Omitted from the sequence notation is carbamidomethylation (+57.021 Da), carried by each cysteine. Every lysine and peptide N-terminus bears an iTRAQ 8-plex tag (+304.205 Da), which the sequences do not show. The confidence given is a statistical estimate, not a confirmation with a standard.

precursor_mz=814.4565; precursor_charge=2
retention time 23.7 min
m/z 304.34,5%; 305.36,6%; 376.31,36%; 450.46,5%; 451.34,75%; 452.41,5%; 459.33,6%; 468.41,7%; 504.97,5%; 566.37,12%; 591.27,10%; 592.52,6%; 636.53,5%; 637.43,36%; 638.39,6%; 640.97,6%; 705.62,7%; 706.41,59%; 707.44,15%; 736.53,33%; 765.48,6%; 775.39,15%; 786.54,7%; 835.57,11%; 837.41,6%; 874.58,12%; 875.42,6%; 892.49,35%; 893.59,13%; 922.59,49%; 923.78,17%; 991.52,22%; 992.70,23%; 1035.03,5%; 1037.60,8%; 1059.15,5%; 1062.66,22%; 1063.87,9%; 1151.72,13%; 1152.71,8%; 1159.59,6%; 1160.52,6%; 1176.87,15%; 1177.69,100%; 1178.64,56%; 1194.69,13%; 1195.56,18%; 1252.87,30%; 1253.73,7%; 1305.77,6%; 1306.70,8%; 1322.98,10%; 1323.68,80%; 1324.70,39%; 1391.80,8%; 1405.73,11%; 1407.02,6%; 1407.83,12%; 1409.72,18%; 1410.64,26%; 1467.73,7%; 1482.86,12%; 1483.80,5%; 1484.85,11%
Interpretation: ATNDSVVADK
Confidence: 0.99
Could also be: nothing close
Share of listed intensity explained: 63%
Cleavages seen: 9 of 9
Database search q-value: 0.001
Fragment matches:
- 451.34: y_1
- 566.37: y_2
- 637.43: y_3
- 736.53: y_4
- 835.57: y_5
- 922.59: y_6
- 1037.60: y_7
- 1151.72: y_8
- 1252.87: y_9
- 376.31: b_1
- 591.27: b_3
- 706.41: b_4
- 892.49: b_6
- 991.52: b_7
- 1062.66: b_8
- 1177.69: b_9
- 459.33: b_2-H2O
- 775.39: b_5-H2O
- 874.58: b_6-H2O
- 1159.59: b_9-H2O
- 1160.52: b_9-NH3
- 765.48: a_5
- 452.41: y_1 isotope
- 638.39: y_3 isotope
- 707.44: b_4 isotope
- 893.59: b_6 isotope
- 923.78: y_6 isotope
- 1152.71: y_8 isotope
- 1178.64: b_9 isotope
- 1253.73: y_9 isotope

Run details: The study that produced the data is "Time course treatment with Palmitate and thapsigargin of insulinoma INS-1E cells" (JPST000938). Biological source: Rattus rattus. Sample details: material: INS-1E insulinoma cells; strain: INS-1E. Proteolysis: trypsin. Instrument: LTQ Orbitrap Velos, CID. Fragment tolerance: 0.5 m/z.